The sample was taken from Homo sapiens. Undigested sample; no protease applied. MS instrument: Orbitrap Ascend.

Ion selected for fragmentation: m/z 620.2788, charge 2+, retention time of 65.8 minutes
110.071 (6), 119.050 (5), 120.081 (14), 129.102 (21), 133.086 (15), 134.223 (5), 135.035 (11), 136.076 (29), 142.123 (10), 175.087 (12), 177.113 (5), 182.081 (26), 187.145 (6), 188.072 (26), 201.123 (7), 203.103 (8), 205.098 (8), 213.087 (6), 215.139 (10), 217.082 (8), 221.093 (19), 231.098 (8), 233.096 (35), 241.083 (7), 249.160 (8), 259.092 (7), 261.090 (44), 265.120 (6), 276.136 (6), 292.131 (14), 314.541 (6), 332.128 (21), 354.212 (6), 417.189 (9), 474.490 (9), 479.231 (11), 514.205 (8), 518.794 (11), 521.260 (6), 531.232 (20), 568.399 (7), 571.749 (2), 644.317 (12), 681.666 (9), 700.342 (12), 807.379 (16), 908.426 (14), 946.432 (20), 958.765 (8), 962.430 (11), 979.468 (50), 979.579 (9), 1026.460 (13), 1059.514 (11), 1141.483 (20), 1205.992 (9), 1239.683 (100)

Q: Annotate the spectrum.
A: y(3) +HNF (417.189), y(4) +N (531.232), y(5) +I (644.317), y(6) +Y (807.379), y(7) +T (908.426), y(8) +A (979.468), b(2) +ME (261.090), b(3) +A (332.128), y(4)-NH3 (514.205), y(8)-NH3 (962.430), a(2) (233.096), immonium H (110.071), immonium F (120.081), immonium Y (136.076)

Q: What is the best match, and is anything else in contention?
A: MEATYINHNF
Certainty: confident

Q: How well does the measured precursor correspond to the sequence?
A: Calculation gives m/z 620.2768, hence an error of +3.3 ppm.